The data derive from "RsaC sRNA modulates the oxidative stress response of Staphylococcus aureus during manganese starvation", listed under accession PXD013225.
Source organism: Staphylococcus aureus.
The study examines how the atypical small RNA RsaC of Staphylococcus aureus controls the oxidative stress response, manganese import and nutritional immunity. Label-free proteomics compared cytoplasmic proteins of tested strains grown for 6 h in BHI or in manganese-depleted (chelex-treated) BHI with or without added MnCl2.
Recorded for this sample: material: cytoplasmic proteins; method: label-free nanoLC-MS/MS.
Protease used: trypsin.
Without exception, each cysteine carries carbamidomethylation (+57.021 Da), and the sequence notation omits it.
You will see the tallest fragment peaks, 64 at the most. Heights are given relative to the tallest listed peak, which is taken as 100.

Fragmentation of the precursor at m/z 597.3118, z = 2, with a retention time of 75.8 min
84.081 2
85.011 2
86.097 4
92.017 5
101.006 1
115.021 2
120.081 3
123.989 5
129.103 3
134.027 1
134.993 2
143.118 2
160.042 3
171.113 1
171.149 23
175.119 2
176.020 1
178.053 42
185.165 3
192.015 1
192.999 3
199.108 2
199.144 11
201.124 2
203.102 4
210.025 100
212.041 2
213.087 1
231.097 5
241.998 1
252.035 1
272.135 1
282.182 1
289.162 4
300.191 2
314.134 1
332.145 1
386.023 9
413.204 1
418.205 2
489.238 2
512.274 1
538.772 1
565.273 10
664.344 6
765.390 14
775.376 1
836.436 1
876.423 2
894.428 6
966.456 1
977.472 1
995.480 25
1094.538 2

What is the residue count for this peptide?
Peptide length = 10 residues.

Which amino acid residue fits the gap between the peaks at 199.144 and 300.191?
The gap amounts to 101.047; the matching residue is threonine (T) at residue mass 101.048.

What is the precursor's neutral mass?
1192.609 Da, which is the difference m/z − 1.00728 multiplied by 2.

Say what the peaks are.
* 175.119 = y1 +R
* 289.162 = y2 +N
* 418.205 = y3 +E
* 565.273 = y4 +F
* 664.344 = y5 +V
* 765.390 = y6 +T
* 894.428 = y7 +E
* 995.480 = y8 +T
* 1094.538 = y9 +V
* 199.144 = b2 +VV
* 300.191 = b3 +T
* 272.135 = y2-NH3
* 876.423 = y7-H2O
* 977.472 = y8-H2O
* 489.238 = y8-H2O^2
* 538.772 = y9-H2O^2
* 282.182 = b3-H2O
* 512.274 = b5-H2O
* 171.149 = a2
* 314.134 = internal TET-H2O
* 332.145 = internal TET
* 120.081 = imm. F

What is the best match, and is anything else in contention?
{"VVTETVFENR": "99%"}

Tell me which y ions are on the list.
y1, y2, y3, y4, y5, y6, y7, y8 and y9.

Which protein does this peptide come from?
UDP-N-acetylglucosamine 1-carboxyvinyltransferase 1 (murA1, Q931H5), residues 325 to 334.

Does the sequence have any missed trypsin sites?
No, none.

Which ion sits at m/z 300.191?
At m/z 300.191: b3, corresponding to the first 3 residues (VVT), charge 1+.